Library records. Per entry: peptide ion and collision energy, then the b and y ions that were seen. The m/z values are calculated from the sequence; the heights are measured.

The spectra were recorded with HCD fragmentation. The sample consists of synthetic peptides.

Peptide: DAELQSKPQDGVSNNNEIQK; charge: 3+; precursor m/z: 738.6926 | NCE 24
147.113|11 y1
187.071|50 b2
275.171|12 y2
316.114|100 b3
388.255|7 y3
429.198|35 b4
473.733|22 y8^2
517.298|3 y4
523.267|4 y9^2
551.778|2 y10^2
556.765|2 b10^2
557.257|13 b5
585.275|16 b11^2
609.291|2 y11^2
631.341|8 y5
634.810|5 b12^2
644.289|9 b6
678.326|2 b13^2
721.847|29 y13^2
745.384|13 y6
772.384|5 b7
785.895|19 y14^2
792.368|2 b15^2
829.411|72 y15^2
859.427|20 y7
893.440|74 y16^2
913.911|4 b17^2
946.459|69 y8
949.982|69 y17^2
970.453|2 b18^2
997.495|4 b9
1014.503|19 y18^2
1045.527|3 y9
1102.549|9 y10
1112.522|3 b10
1169.543|11 b11
1217.576|4 y11
1268.612|8 b12
1442.687|5 y13

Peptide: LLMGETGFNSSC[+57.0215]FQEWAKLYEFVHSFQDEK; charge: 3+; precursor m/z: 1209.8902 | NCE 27
227.175|58 b2
276.155|17 y2
519.241|8 y4
544.280|17 b5
645.328|25 b6
753.341|17 y6
835.415|17 y13^2
890.400|25 y7
963.460|17 b9
963.973|25 y15^2
1050.492|8 b10
1100.514|8 b19^2
1136.537|17 y9
1166.058|8 y18^2
1246.567|25 b21^2
1265.580|8 y10
1289.589|33 y20^2
1333.105|33 y21^2
1390.126|50 y22^2
1428.643|8 y11
1463.661|17 y23^2
1492.171|100 y24^2
1542.695|75 y25^2
1607.217|25 y26^2
1635.727|42 y27^2
1676.758|17 b28^2
1701.248|25 y28^2
1701.725|67 b15

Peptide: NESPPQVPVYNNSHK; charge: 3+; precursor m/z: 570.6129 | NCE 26
147.113|1 y1
244.093|38 b2
331.125|11 b3
381.680|1 y6^2
428.178|1 b4
479.741|44 y8^2
525.230|2 b5
529.275|4 y9^2
593.304|1 y10^2
599.290|3 y5
641.831|22 y11^2
653.289|14 b6
690.357|100 y12^2
733.873|39 y13^2
752.357|8 b7
762.353|11 y6
861.421|4 y7
958.474|52 y8
1057.542|4 y9
1282.654|6 y11

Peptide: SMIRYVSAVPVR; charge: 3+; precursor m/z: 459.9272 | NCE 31
175.119|15 y1
186.124|15 y3^2
219.080|6 b2
235.658|2 y4^2
274.187|5 y2
326.168|1 b5^2
371.240|100 y3
375.702|1 b6^2
419.218|1 b7^2
470.309|13 y4
488.265|8 b4
523.809|7 y9^2
541.346|12 y5
580.351|56 y10^2
628.378|26 y6
645.871|6 y11^2
651.328|10 b5
727.446|1 y7
750.397|6 b6
837.429|6 b7
908.466|26 b8
1007.534|2 b9

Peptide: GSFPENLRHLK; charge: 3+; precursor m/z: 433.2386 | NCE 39
145.061|25 b2
147.113|95 y1
260.197|25 y2
390.746|14 y6^2
397.256|19 y3
455.267|15 y7^2
503.793|81 y8^2
553.357|20 y4
577.327|5 y9^2
666.441|20 y5
780.484|83 y6
909.526|100 y7
1006.579|11 y8

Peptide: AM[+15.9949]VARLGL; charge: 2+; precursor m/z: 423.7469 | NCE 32
132.102|4 y1
189.123|4 y2
219.080|21 b2
273.147|1 b5^2
302.207|2 y3
318.148|2 b3
388.228|2 y7^2
458.309|6 y4
529.346|49 y5
545.286|2 b5
628.414|100 y6
715.392|1 b7
775.449|2 y7

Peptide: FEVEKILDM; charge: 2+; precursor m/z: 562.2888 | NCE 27
150.058|19 y1
265.085|29 y2
277.118|91 b2
376.187|7 b3
378.169|3 y3
424.233|5 y7^2
487.763|6 b8^2
491.253|2 y4
505.229|4 b4
619.348|14 y5
633.324|4 b5
746.408|16 b6
748.391|35 y6
847.459|100 y7
859.492|19 b7
974.519|17 b8
976.502|16 y8

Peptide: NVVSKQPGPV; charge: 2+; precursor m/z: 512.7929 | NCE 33
214.119|61 b2
215.139|30 y2
272.160|11 y3
313.187|14 b3
369.213|100 y4
400.219|2 b4
497.272|8 y5
625.367|12 y6
656.373|5 b6
712.399|54 y7
810.447|2 b8
811.467|78 y8

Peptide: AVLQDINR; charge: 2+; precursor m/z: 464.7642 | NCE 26
171.113|41 b2
175.119|4 y1
284.197|8 b3
289.162|5 y2
323.169|5 y5^2
379.711|28 y6^2
402.246|15 y3
429.246|2 y7^2
517.273|62 y4
645.331|72 y5
758.416|100 y6
857.484|2 y7

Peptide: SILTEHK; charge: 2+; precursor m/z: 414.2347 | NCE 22
147.113|2 y1
201.123|38 b2
284.172|6 y2
314.177|16 y5^2
314.207|2 b3
370.719|5 y6^2
413.214|3 y3
514.262|23 y4
627.346|100 y5